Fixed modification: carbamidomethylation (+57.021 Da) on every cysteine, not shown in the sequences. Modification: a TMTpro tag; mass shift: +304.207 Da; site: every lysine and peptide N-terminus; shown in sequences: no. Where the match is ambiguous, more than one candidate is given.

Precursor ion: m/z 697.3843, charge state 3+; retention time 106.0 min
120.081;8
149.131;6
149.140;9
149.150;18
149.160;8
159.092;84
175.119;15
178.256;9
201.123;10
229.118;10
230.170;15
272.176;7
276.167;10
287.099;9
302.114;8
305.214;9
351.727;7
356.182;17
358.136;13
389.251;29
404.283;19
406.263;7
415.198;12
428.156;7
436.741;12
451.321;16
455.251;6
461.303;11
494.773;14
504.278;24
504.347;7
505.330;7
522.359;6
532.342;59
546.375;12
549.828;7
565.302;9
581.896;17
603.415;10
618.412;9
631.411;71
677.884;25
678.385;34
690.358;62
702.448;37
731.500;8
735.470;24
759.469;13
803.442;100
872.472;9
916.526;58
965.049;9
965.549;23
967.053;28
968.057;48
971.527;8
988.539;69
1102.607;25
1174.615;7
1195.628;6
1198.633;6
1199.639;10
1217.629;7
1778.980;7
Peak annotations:
- 159.092: Imm-W
- 175.119: y1
- 201.123: internal-DI-CO
- 229.118: internal-DI
- 276.167: y2
- 287.099: internal-GND
- 302.114: internal-DW
- 305.214: whole tag
- 358.136: internal-AGND
- 389.251: y3
- 404.283: b1
- 415.198: internal-DWI
- 461.303: b2
- 504.278: y4
- 504.347: a3
- 532.342: b3
- 603.415: a4
- 631.411: b4
- 690.358: y5
- 702.448: b5
- 759.469: b6
- 803.442: y6
- 916.526: y7
- 988.539: b8
- 1102.607: y8
- 1174.615: b9
- 1217.629: y9
Candidates:
1) VGAVAGNDWIIWDITR (prob. 0.99)
Chemical formula: C90[13C]7H149N23[15N]2O26
Theoretical neutral mass: 2089.1281 Da
Precursor error: +1.4 ppm
Explained intensity: 62%
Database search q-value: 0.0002
From protein: Nucleoporin Nup37 (Nup37, Q9CWU9)
Precursor neutral mass: 2089.131 Da

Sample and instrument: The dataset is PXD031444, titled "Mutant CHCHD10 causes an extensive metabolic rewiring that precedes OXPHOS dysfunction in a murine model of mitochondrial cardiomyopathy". The sample was sourced from Mus musculus. Conditions of this sample: material: heart. Enzymatic digestion was performed using trypsin. Spectra were recorded on Orbitrap Fusion Lumos using HCD fragmentation.